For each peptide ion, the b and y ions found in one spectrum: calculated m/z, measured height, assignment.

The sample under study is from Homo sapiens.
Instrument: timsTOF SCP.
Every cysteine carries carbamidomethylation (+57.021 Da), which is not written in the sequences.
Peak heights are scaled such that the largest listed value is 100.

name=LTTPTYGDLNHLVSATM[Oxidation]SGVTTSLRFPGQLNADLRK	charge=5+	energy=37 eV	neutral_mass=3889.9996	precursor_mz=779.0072
n|M/Z|I (%)|ion
1|215.139|70|b2
2|415.248|100|y7 2+
3|416.298|59|y3
4|531.325|12|y4
5|602.362|60|y5
6|607.296|50|b11 2+
7|663.838|13|b12 2+
8|677.350|6|b6
9|716.405|27|y6
10|764.441|45|y13 2+
11|829.489|29|y7
12|842.931|81|b16 2+
13|916.448|36|b17 2+
14|957.548|20|y8
15|962.483|58|b9
16|1014.569|30|y9
17|1104.084|34|y20 2+
18|1233.642|24|y23 2+

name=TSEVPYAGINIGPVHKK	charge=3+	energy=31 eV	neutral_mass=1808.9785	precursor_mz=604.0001
n|M/Z|I (%)|ion
1|318.130|27|b3
2|412.267|28|y3
3|567.343|34|y11 2+
4|608.388|33|y5
5|648.875|22|y12 2+
6|665.409|32|y6
7|697.401|100|y13 2+
8|746.935|53|y14 2+
9|748.351|42|b7
10|778.493|26|y7
11|805.373|13|b8
12|811.457|29|y15 2+
13|892.536|29|y8
14|1062.642|25|y10
15|1133.679|19|y11

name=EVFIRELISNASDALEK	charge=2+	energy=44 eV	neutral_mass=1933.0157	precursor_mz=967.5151
n|M/Z|I (%)|ion
1|276.155|70|y2
2|460.277|100|y4
3|645.372|52|b5
4|662.336|73|y6
5|733.373|81|y7
6|887.499|33|b7
7|934.448|39|y9
8|1000.583|37|b8

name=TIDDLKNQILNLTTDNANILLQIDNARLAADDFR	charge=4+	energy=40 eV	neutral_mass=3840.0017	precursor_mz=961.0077
n|M/Z|I (%)|ion
1|322.187|66|y2
2|330.166|60|b3
3|445.193|64|b4
4|464.740|87|b8 2+
5|521.282|100|b9 2+
6|558.277|46|b5
7|577.824|53|b10 2+
8|634.846|59|b11 2+
9|691.388|54|b12 2+
10|741.912|81|b13 2+
11|752.879|45|y13 2+
12|800.415|26|b7
13|809.421|79|y14 2+
14|865.963|55|y15 2+
15|922.505|36|y16 2+
16|928.473|52|b8
17|979.526|58|y17 2+
18|999.511|41|b18 2+
19|1015.045|20|y18 2+
20|1041.557|34|b9
21|1072.066|49|y19 2+
22|1129.580|5|y20 2+
23|1180.104|28|y21 2+
24|1230.628|27|y22 2+
25|1344.191|68|y24 2+

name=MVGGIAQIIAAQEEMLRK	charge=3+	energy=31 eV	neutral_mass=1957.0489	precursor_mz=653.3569
n|M/Z|I (%)|ion
1|303.214|71|y2
2|345.159|43|b4
3|458.243|63|b5
4|529.280|48|b6
5|538.282|68|y9 2+
6|547.338|57|y4
7|676.381|67|y5
8|715.395|59|y12 2+
9|750.914|51|y13 2+
10|770.423|22|b8
11|805.424|74|y6
12|807.456|89|y14 2+
13|835.967|47|y15 2+
14|864.477|100|y16 2+
15|914.011|54|y17 2+
16|1075.556|41|y9

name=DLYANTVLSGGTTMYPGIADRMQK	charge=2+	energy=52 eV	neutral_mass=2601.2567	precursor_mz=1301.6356
n|M/Z|I (%)|ion
1|463.219|100|b4
2|562.313|45|y4
3|577.262|69|b5
4|678.309|85|b6
5|748.377|56|y6
6|777.378|26|b7
7|918.483|34|y8
8|977.494|50|b9
9|1015.535|71|y9
10|1178.599|29|y10

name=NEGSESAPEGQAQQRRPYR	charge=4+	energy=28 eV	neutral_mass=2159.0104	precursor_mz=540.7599
n|M/Z|I (%)|ion
1|244.093|61|b2
2|301.114|26|b3
3|388.146|25|b4
4|435.235|42|y3
5|438.252|40|y6 2+
6|591.336|22|y4
7|601.829|36|y9 2+
8|630.339|100|y10 2+
9|694.861|44|y11 2+
10|743.387|41|y12 2+
11|778.906|39|y13 2+
12|822.422|23|y14 2+

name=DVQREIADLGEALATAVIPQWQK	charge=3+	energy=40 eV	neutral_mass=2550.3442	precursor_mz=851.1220
n|M/Z|I (%)|ion
1|400.227|49|y6 2+
2|461.251|33|y3
3|464.230|4|b8 2+
4|499.262|28|b4
5|520.772|22|b9 2+
6|549.283|33|b10 2+
7|589.309|35|y4
8|613.804|54|b11 2+
9|649.323|64|b12 2+
10|686.362|100|y5
11|705.865|54|b13 2+
12|727.904|12|y13 2+
13|741.383|32|b14 2+
14|741.389|50|b6
15|799.446|31|y6
16|812.426|43|b7
17|876.960|48|b17 2+
18|898.515|74|y7
19|927.453|53|b8
20|969.552|44|y8
21|1040.537|33|b9
22|1070.599|28|y9
23|1097.559|21|b10
24|1141.636|32|y10
25|1325.758|12|y12

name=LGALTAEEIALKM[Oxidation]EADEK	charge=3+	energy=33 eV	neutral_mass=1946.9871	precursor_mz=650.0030
n|M/Z|I (%)|ion
1|242.150|100|b3
2|355.234|49|b4
3|391.182|23|y3
4|433.700|66|y7 2+
5|490.242|66|y8 2+
6|527.319|46|b6
7|582.302|98|y10 2+
8|591.262|26|y5
9|646.824|85|y11 2+
10|711.345|96|y12 2+
11|738.297|93|y6
12|746.864|52|y13 2+
13|797.387|64|y14 2+
14|853.930|77|y15 2+
15|866.392|78|y7
16|889.448|38|y16 2+
17|917.959|68|y17 2+
18|969.525|40|b10
19|979.477|15|y8
20|1050.514|40|y9